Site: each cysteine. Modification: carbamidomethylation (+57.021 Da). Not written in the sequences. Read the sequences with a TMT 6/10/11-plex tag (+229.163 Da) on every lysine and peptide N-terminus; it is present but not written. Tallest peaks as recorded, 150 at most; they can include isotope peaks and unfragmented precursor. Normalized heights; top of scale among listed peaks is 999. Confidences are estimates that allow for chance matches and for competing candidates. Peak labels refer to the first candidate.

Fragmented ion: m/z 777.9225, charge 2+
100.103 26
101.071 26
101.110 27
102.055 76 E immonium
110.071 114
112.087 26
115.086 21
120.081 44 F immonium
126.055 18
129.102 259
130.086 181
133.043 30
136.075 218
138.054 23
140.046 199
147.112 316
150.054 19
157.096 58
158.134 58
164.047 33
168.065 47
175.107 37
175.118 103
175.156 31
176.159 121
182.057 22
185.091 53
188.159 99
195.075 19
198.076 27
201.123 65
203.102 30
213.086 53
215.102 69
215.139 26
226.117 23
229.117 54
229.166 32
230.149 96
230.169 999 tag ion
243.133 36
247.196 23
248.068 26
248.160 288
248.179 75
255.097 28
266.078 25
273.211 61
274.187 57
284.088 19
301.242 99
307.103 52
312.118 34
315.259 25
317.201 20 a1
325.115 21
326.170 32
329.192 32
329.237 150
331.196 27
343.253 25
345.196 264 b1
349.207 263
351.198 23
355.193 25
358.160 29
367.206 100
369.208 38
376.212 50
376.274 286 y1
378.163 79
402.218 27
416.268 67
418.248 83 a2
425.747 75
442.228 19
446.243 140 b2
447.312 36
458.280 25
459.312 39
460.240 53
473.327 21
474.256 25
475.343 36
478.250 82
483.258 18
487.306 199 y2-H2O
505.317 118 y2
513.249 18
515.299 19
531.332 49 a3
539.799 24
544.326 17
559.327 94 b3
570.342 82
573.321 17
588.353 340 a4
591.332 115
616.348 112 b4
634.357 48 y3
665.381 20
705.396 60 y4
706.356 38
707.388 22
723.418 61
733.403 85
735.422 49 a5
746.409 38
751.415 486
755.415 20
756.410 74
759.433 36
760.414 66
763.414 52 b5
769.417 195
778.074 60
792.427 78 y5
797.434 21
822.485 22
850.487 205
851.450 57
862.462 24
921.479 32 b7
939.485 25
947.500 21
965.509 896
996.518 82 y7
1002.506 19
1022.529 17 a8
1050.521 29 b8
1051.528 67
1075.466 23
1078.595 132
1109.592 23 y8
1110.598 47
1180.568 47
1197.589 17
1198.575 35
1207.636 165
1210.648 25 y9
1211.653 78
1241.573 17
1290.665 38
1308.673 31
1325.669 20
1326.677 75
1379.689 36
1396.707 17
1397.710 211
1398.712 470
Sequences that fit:
1. DTLGFSAEEK: 0.99
Modified residues: only the fixed ones; Elemental formula: C63[13C]8H113N13[15N]2O23; Theoretical neutral mass: 1553.8343 Da; Error: -2.5 ppm; Explained intensity: 26%; Backbone bonds with an ion: 9 of 9; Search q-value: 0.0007; Measured neutral mass: 1553.830 Da; Order taken from the database: none

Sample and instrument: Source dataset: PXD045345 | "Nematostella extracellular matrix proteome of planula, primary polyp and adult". The sample was taken from Nematostella vectensis. Experimental condition: material: decellularized mesoglea (extracellular matrix). Digestion was done with trypsin. Acquired on Q Exactive.